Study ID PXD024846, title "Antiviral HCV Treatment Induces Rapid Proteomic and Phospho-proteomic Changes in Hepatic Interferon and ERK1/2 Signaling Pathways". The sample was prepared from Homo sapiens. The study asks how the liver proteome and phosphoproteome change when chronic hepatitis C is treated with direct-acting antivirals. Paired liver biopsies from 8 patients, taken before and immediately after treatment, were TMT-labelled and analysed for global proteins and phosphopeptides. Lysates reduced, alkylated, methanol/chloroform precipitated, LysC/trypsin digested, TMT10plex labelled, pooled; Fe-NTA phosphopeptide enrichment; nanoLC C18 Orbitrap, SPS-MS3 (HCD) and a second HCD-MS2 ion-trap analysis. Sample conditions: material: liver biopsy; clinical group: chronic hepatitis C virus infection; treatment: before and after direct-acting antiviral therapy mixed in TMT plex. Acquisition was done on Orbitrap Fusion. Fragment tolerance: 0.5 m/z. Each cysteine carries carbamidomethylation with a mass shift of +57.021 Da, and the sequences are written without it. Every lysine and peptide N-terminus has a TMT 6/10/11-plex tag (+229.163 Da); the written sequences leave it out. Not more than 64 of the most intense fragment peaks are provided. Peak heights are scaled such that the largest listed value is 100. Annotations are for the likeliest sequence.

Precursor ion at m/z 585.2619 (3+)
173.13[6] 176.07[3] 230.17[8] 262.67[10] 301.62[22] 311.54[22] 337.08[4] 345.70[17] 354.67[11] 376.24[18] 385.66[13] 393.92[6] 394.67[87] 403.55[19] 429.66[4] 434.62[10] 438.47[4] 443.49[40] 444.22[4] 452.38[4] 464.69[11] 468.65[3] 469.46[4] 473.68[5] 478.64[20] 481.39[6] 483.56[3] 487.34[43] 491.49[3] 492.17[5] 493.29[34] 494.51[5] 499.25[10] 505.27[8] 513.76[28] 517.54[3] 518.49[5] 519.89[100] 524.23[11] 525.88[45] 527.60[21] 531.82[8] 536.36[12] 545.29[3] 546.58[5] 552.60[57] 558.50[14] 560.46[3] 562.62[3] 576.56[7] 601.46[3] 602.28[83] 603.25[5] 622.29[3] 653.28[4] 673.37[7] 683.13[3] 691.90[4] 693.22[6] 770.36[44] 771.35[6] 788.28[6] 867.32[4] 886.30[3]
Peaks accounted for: 376.24 y1, 505.27 y2, 602.28 y3, 301.62 y3^2, 673.37 y4, 770.36 y5, 385.66 y5^2, 622.29 b3-98, 311.54 b3-98^2, 886.30 b5-98, 443.49 b5-98^2, 492.17 b6-98^2, 527.60 b7-98^2, 552.60 precursor-98^3, 603.25 y3 isotope, 771.35 y5 isotope
Candidates, best first: {"S(+79.97)RS(+79.97)PS(+79.97)PAPEK": "firm, 99%"}
Elemental formula: C60[13C]8H117N16[15N]2O29P3; Calculated monoisotopic mass: 1752.7656 Da; Explained intensity: 36%; From protein: Serine/arginine repetitive matrix protein 1 (SRRM1, Q8IYB3); Taxon: Homo sapiens; Observed mass: 1752.764 Da